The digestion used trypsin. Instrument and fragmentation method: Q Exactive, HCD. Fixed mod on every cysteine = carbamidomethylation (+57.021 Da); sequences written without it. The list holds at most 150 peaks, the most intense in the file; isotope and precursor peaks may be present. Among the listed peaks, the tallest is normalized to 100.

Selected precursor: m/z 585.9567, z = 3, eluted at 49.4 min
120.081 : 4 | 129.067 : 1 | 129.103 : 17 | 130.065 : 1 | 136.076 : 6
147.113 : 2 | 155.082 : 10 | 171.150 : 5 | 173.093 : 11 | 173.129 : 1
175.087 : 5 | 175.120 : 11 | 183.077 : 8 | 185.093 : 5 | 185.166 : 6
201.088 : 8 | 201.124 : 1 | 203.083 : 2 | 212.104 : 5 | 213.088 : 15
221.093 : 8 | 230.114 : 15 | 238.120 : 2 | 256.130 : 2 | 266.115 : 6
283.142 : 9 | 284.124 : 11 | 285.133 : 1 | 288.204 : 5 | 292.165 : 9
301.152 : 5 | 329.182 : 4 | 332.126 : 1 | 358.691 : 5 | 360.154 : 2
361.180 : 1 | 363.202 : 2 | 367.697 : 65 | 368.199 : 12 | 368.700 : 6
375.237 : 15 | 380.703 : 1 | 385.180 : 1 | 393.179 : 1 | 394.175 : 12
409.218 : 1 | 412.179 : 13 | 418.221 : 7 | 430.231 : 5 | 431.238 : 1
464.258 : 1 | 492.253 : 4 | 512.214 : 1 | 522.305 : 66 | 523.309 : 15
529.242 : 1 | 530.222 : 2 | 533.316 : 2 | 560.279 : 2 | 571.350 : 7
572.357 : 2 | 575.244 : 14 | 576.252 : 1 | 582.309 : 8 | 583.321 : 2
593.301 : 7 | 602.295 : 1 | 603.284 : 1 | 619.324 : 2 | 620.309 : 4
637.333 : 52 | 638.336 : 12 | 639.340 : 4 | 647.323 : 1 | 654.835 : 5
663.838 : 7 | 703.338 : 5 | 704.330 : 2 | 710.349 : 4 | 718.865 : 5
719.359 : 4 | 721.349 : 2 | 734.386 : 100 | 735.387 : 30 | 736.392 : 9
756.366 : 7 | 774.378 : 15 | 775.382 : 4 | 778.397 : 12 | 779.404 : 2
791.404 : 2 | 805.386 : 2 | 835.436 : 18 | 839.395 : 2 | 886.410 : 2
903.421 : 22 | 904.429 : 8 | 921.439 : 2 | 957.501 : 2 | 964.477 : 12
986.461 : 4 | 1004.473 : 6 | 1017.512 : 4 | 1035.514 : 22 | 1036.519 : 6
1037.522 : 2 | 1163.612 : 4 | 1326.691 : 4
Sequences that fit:
1. EATQYKAETPDFSIR, probability 99%
Elemental formula: C77H118N20O27
Monoisotopic mass: 1754.8475 Da
Error: +0.4 ppm
Intensity explained: 81%
Backbone bonds with an ion: 12 of 14
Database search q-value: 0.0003
Stretches of unproven order: E1-A2, T3-Q4
Annotation:
- 120.081: imm(F)
- 136.076: imm(Y)
- 173.093: a2
- 173.129: internal SI-28
- 175.120: y1
- 183.077: b2-18
- 185.093: internal PD-28
- 201.088: b2
- 201.124: internal SI
- 212.104: internal TQ-18
- 213.088: internal PD
- 230.114: internal TQ
- 283.142: internal ATQ-18
- 284.124: b3-18
- 288.204: y2
- 292.165: internal YK
- 301.152: internal ATQ
- 329.182: internal KAE
- 358.691: y6-18(2+)
- 360.154: internal PDF
- 361.180: b6(2+)
- 363.202: internal YKA
- 367.697: y6(2+)
- 368.199: y6(2+) iso1
- 368.700: y6(2+) iso2
- 375.237: y3
- 393.179: internal TQY
- 409.218: y7-18(2+)
- 418.221: y7(2+)
- 430.231: internal KAET
- 431.238: internal KAET iso1
- 522.305: y4
- 523.309: y4 iso1
- 575.244: b5-18
- 576.252: b5-18 iso1
- 582.309: y10(2+)
- 619.324: y5-18
- 620.309: y5-17
- 637.333: y5
- 638.336: y5 iso1
- 639.340: y5 iso2
- 654.835: y11-18(2+)
- 663.838: y11(2+)
- 703.338: b6-18
- 704.330: b6-17
- 718.865: y12-18(2+)
- 721.349: b6
- 734.386: y6
- 735.387: y6 iso1
- 736.392: y6 iso2
- 774.378: b7-18
- 775.382: b7-18 iso1
- 778.397: y13(2+)
- 835.436: y7
- 903.421: b8-18
- 904.429: b8-18 iso1
- 921.439: b8
- 964.477: y8
- 1004.473: b9-18
- 1017.512: y9-18
- 1035.514: y9
- 1036.519: y9 iso1
- 1037.522: y9 iso2
- 1163.612: y10